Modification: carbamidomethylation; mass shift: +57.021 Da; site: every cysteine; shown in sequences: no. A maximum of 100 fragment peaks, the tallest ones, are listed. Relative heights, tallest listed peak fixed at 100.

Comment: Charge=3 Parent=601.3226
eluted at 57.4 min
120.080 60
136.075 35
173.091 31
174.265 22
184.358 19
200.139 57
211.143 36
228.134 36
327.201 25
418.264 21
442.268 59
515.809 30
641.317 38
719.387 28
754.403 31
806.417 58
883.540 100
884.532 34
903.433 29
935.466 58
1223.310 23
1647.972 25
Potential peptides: {"NLVADQLLESSVDSLAK": "very strong"}
Theoretical neutral mass: 1800.9469 Da; Share of listed intensity explained: 41%; Backbone bonds with an ion: 8 of 16; Taxon: Caenorhabditis elegans; Measured neutral mass: 1800.946 Da; Order not shown by the fragments: N1-L2, A4-Q6, S11-D13, S14-K17
Fragment assignments: 418.264 -> y4; 719.387 -> y7; 806.417 -> y8; 935.466 -> y9; 228.134 -> b2; 327.201 -> b3; 641.317 -> b6; 754.403 -> b7; 200.139 -> a2

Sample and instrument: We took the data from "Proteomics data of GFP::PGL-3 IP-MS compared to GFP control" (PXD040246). Biological source: Caenorhabditis elegans. Embryo extracts incubated with GFP-Trap beads, washed, boiled in SDS buffer, SDS-PAGE and in-gel digestion; nanoLC (C18, 73-min gradient) on Orbitrap Exploris 480 with FAIMS Pro (CV -45/-65), DDA, label-free quantification. Conditions of this sample: material: embryos; treatment: heat stress (26 °C); extract: GFP-Trap immunoprecipitation. Proteins were digested with trypsin. Which instrument and fragmentation? Orbitrap Exploris 480 and HCD.